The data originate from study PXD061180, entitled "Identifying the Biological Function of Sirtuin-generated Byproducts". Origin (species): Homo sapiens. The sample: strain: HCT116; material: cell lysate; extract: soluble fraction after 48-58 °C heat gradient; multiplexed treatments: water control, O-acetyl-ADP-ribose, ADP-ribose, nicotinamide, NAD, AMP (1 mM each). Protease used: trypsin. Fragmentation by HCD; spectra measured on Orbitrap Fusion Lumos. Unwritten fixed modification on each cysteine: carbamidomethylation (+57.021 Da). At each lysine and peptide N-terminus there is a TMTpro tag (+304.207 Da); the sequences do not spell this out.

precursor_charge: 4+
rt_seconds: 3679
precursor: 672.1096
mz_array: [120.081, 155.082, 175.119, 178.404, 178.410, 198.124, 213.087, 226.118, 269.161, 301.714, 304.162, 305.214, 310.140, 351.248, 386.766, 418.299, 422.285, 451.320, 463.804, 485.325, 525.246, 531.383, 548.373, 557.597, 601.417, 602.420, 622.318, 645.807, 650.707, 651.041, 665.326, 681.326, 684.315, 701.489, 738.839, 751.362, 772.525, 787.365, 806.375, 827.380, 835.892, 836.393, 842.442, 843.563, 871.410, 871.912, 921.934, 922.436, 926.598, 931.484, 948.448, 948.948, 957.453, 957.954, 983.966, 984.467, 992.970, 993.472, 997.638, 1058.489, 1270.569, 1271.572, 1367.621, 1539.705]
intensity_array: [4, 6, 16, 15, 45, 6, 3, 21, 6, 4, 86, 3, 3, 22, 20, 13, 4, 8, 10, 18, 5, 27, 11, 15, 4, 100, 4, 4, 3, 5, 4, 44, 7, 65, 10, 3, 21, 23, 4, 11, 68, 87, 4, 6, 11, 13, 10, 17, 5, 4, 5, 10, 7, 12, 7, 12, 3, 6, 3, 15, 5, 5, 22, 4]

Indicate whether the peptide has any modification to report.
Modifications to report: none.

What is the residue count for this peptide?
It has 22 residues.

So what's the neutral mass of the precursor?
In daltons, 2684.409, from (m/z − 1.00728) × 4.

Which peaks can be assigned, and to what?
602.420: b3, 836.393: y14²⁺ M+1, 304.162: y2, 835.892: y14²⁺, 701.489: b4, 681.326: y11²⁺, 531.383: b2, 787.365: y13²⁺, 772.525: b5, 922.436: y16²⁺ M+1, 175.119: y1, 557.597: y14³⁺, 418.299: b1, 871.912: y15²⁺ M+1, 957.954: y17²⁺ M+1, 984.467: y18-NH3²⁺, 871.410: y15²⁺, 827.380: y14-NH3²⁺, 921.934: y16²⁺, 738.839: y12²⁺, 948.948: y17-NH3²⁺, 957.453: y17²⁺, 983.966: y18-H2O²⁺, 843.563: b6, 993.472: y18²⁺ M+1, 948.448: y17-H2O²⁺, 525.246: y13³⁺, 926.598: b7-H2O, 120.081: imm(F), 645.807: y10²⁺, 665.326: y5, 992.970: y18²⁺, 213.087: internal-PD, 310.140: internal-PPD, 305.214: tag ion, 997.638: b8-H2O

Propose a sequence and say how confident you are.
LLAVAATAPPDAPNREEVFDER
Certainty: 99%

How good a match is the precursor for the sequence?
Theory gives m/z 672.1096; the error is then -0.1 ppm.

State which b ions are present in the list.
b1, b2, b3, b4, b5 and b6.

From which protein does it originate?
Vinculin (VCL, P18206), residues 608 to 629.